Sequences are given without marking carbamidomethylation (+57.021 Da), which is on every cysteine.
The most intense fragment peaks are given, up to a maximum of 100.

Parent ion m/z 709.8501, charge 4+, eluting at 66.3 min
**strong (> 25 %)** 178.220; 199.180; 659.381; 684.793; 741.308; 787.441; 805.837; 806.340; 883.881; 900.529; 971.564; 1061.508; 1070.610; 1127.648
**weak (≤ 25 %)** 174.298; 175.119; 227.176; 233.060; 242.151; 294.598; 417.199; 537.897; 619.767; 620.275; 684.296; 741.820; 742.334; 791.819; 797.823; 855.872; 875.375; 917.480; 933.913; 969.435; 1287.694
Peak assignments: 175.12 y1, 659.38 y4, 787.44 y5, 900.53 y6, 971.56 y7, 1127.65 y9, 619.77 b10++, 684.30 b11++, 741.31 b12++, 805.84 b13++, 883.88 b15++, 875.38 b15-NH3++, 242.15 internal IQ, 620.28 b10++ 13C, 684.79 b11++ 13C, 806.34 b13++ 13C
Assignment: HIDCAHVYQNENEVGVAIQEK[+114.0429]LR
Estimated confidence: 0.99
Chemical formula: C120H190N38O40S | Theoretical neutral mass: 2835.3722 Da | Protein match: Aldo-keto reductase family 1 member B1 (AKR1B1, P15121) | Species: Homo sapiens

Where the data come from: The sample was taken from Homo sapiens. Experimental condition: strain: HEK293T; material: cells; genotype: mysterin wild type overexpression; extract: K-ε-GG ubiquitin remnant peptide enrichment. Protease: trypsin. Spectra were recorded on Orbitrap Fusion Lumos using HCD fragmentation.